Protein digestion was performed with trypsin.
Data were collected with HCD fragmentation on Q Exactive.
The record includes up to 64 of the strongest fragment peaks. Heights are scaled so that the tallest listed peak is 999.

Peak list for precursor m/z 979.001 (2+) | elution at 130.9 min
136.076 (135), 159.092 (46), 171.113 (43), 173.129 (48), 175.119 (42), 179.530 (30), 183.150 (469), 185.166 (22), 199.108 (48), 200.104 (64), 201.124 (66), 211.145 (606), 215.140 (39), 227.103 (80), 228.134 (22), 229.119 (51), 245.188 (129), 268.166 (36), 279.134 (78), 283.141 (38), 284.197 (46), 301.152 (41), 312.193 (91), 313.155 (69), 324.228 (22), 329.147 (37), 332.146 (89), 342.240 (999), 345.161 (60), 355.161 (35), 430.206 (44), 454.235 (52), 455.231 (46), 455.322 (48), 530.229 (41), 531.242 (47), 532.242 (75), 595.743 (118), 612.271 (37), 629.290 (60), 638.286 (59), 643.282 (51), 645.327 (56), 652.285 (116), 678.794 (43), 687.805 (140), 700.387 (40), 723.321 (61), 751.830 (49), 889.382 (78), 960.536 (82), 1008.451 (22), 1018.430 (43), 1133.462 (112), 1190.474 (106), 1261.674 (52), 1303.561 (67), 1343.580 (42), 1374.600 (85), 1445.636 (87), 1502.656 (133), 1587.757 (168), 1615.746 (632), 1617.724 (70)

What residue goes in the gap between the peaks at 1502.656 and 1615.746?
The difference is 113.090, which corresponds to leucine or isoleucine (L/I), residue mass 113.084.

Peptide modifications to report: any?
Yes. Modification entry: carbamidomethylation on C6.

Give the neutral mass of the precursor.
1955.987 Da = 2 × (m/z − 1.00728).

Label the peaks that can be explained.
171.113 = int GI; 183.150 = int LP-CO; 200.104 = int AAG; 211.145 = int LP; 245.188 = y2; 268.166 = int GLP; 324.228 = y3-H2O; 342.240 = y3; 430.206 = b4; 455.322 = y4; 595.743 = b11(2+); 643.282 = b12-H2O(2+); 652.285 = b12(2+); 678.794 = b13-H2O(2+); 687.805 = b13(2+); 723.321 = b14(2+); 751.830 = b15(2+); 889.382 = b8; 1018.430 = b9; 1133.462 = b10; 1190.474 = b11; 1303.561 = b12; 1374.600 = b13; 1445.636 = b14; 1502.656 = b15; 1587.757 = a16; 1615.746 = b16

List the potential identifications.
RGTDEC[Carbamidomethyl]GIEDGLAAGLPLL [0.99]